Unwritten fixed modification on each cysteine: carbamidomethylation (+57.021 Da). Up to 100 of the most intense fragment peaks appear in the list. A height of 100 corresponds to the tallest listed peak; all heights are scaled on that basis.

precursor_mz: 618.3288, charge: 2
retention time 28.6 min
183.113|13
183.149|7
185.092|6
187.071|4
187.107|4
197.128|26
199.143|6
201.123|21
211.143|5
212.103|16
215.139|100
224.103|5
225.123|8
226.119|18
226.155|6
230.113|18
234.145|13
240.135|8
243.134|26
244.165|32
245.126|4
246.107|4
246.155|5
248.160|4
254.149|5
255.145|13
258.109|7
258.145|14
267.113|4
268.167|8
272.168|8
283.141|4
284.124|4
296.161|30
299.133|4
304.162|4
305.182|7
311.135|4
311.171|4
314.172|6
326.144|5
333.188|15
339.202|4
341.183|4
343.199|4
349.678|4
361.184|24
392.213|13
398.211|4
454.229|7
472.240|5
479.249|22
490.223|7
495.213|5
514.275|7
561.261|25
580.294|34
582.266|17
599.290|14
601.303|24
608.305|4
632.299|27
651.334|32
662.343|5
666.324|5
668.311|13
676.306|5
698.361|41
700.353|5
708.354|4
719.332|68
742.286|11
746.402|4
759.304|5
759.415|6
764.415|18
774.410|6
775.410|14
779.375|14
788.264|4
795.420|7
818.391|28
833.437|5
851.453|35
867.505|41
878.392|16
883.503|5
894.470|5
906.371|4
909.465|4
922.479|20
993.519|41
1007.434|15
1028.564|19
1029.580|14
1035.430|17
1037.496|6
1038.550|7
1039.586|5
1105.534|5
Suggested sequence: EIAASLATSSASK
Assignment confidence: 99%
Lower-ranked matches: nothing close
Modified residues: none | Molecular formula: C51H90N14O21 | Theoretical neutral mass: 1234.6405 Da | Explained intensity: 35% | Backbone bonds with an ion: 10 of 12 | From protein: Uncharacterized protein (LMXM_17_0530, E9AR22) | Location: 772-784
What each peak is: 234.145: y2 | 305.182: y3 | 392.213: y4 | 479.249: y5 | 580.294: y6 | 651.334: y7 | 764.415: y8 | 851.453: y9 | 922.479: y10 | 993.519: y11 | 243.134: b2 | 314.172: b3 | 472.240: b5 | 746.402: y8-H2O | 833.437: y9-H2O | 225.123: b2-H2O | 296.161: b3-H2O | 454.229: b5-H2O | 215.139: a2 | 212.103: int. AAS-H2O | 230.113: int. AAS | 246.107: int. SSA | 343.199: int. IAAS
Likely interfering peptide: QQRGECFEVSAAEGER, charge 3, m/z 618.28; its peaks: 304.162: y2 | 361.184: y3 | 490.223: y4 | 561.261: y5 | 599.290: b5 | 632.299: y6 | 719.332: y7 | 1035.430: b8

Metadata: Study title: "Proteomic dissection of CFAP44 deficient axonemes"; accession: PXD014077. Biological source: Leishmania mexicana MHOM/GT/2001/U1103. Sample details: strain: MHOM/GT/2001/U1103 Cas9 T7; material: flagellar skeletons (axonemes) of promastigotes; genotype: parental (Cas9 T7); extract: detergent- and salt-insoluble flagellar skeleton fraction. The proteins were cleaved with trypsin. Recorded with HCD fragmentation (instrument: Q Exactive).